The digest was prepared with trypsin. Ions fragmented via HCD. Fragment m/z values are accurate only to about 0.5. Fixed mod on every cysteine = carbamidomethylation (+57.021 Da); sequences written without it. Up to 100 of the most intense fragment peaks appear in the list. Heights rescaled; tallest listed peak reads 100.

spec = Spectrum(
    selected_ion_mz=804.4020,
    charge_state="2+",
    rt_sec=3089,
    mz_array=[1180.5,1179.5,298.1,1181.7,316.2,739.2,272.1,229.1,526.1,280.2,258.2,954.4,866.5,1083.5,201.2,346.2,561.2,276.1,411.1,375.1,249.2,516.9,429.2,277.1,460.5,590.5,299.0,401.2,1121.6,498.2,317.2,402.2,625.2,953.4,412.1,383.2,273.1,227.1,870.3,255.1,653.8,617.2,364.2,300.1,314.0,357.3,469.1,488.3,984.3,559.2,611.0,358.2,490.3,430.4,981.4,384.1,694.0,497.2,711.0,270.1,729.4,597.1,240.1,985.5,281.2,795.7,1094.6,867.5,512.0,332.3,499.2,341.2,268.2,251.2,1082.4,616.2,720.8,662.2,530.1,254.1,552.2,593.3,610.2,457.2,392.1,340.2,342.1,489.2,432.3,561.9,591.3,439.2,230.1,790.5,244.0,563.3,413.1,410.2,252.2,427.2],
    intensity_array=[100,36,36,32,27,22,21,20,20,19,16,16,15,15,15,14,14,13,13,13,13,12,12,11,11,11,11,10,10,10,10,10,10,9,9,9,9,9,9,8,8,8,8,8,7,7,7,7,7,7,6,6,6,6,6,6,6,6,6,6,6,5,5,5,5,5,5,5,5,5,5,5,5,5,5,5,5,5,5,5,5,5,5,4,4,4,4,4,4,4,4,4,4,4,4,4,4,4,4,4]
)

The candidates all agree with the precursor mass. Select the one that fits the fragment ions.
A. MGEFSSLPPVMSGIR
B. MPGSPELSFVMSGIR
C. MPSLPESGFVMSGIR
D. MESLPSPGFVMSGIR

Option C. Matched b and y ions: 6 for A, 5 for B, 13 for C and 6 for D.

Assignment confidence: 99%
Explained peaks: 201.2 (a2); 229.1 (b2); 298.1 (b3-H2O); 316.2 (b3); 401.2 (a4); 411.1 (b4-H2O); 429.2 (b4); 432.3 (y4); 498.2 (a5); 563.3 (y5); 590.5 (y11++); 866.5 (y8); 867.5 (y8 isotope); 953.4 (y9); 1179.5 (y11)